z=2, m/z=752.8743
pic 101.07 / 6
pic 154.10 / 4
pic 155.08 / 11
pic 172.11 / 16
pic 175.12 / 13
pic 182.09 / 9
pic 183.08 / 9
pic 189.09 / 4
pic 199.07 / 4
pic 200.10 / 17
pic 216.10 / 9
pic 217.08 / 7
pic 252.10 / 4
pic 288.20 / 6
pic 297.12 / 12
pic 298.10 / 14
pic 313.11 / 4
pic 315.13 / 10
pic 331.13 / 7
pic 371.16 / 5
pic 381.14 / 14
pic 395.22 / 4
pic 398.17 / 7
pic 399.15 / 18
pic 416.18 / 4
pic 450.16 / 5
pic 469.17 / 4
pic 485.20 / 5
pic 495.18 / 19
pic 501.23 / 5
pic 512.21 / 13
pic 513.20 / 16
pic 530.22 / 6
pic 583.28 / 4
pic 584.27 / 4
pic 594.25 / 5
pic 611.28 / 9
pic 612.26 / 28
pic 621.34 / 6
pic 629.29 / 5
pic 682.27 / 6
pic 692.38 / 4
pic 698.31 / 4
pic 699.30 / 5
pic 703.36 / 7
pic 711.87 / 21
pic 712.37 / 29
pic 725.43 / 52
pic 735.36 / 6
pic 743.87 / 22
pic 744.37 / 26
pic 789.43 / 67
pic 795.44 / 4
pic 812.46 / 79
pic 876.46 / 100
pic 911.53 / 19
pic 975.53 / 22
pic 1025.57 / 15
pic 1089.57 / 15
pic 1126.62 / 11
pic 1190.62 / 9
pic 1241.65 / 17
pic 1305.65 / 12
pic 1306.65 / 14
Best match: QADTNVSPASM(ox)VIR
Match probability: 99%
Mods: oxidation on M11
Calculated monoisotopic mass: 1503.7351 Da
Error: -0.7 ppm
Cleavages seen: 10 of 13
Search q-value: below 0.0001
Order taken from the database: Q1-A2, S10-V12
Annotated peaks: {"101.07": "a1", "172.11": "a2", "175.12": "y1", "182.09": "b2-H2O", "183.08": "b2-NH3", "189.09": "DT-CO internal", "199.07": "DT-H2O internal", "200.10": "b2", "216.10": "TN internal", "217.08": "DT internal", "288.20": "y2", "297.12": "b3-H2O", "298.10": "b3-NH3", "313.11": "DTN-H2O internal", "315.13": "b3", "331.13": "DTN internal", "395.22": "y7²⁺", "398.17": "b4-H2O", "399.15": "b4-NH3", "416.18": "b4", "512.21": "b5-H2O", "513.20": "b5-NH3", "530.22": "b5", "611.28": "b6-H2O", "612.26": "b6-NH3", "621.34": "y5", "629.29": "b6", "692.38": "y6", "698.31": "b7-H2O", "699.30": "b7-NH3", "725.43": "y7-CH4SO", "743.87": "precursor-H2O²⁺", "744.37": "precursor-H2O²⁺ 13C", "789.43": "y7", "812.46": "y8-CH4SO", "876.46": "y8", "911.53": "y9-CH4SO", "975.53": "y9", "1025.57": "y10-CH4SO", "1089.57": "y10", "1126.62": "y11-CH4SO", "1190.62": "y11", "1241.65": "y12-CH4SO", "1305.65": "y12", "1306.65": "y12 13C"}

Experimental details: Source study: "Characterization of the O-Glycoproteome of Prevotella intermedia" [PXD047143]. The sample was taken from Prevotella intermedia ATCC 25611 = DSM 20706. The sample: strain: ATCC 25611. Proteins were digested with trypsin. MS/MS acquired on Orbitrap Fusion Lumos.